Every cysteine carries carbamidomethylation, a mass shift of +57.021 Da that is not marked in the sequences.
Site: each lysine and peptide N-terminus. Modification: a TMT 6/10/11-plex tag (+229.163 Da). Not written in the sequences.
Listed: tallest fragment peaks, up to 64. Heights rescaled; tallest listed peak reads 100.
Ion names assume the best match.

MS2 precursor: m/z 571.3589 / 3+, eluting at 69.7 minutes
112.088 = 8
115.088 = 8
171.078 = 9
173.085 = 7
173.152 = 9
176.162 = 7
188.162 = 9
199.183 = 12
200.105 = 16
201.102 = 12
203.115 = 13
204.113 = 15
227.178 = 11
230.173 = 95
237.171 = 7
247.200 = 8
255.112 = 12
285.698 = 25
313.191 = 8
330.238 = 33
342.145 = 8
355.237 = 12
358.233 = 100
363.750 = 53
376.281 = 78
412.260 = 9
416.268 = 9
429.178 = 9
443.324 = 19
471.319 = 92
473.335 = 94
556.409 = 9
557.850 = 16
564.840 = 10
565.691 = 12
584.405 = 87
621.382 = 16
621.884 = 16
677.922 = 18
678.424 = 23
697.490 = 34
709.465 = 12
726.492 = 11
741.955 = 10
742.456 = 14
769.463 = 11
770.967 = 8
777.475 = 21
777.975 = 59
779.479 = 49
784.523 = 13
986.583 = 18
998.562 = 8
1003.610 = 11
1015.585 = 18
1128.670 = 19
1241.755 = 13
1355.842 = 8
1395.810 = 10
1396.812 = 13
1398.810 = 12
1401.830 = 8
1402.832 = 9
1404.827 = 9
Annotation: 112.088 imm. R-NH3, 199.183 internal II-CO, 227.178 internal II, 230.173 intact tag, 237.171 y2++, 285.698 y3++, 330.238 a1, 355.237 y4-NH3++, 358.233 b1, 363.750 y4++, 376.281 y1, 412.260 y5-H2O++, 443.324 a2, 471.319 b2, 473.335 y2, 556.409 a3, 564.840 y8++, 565.691 prec-NH3+++, 584.405 b3, 621.382 y9++, 621.884 y9++ isotope, 677.922 y10++, 678.424 y10++ isotope, 697.490 b4, 709.465 y4-NH3, 726.492 y4, 784.523 b5, 986.583 b7, 998.562 y7-NH3, 1015.585 y7, 1128.670 y8, 1241.755 y9
Putative peptide: QIIISSDRPPK (confidence 0.99)
Mods: only the fixed ones; Chemical formula: C71[13C]8H136N18[15N]2O21; Calculated monoisotopic mass: 1711.0398 Da; Share of listed intensity explained: 70%; Cleavages seen: 9 of 10; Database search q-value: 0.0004; Protein's organism: Desulfitobacterium hafniense

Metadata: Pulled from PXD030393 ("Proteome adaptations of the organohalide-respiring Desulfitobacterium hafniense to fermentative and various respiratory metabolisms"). Sample origin: Desulfitobacterium hafniense DCB-2. The protein sample was treated with trypsin for digestion. The peptide ions were fragmented by HCD; the mass spectrometer was Orbitrap Fusion Lumos.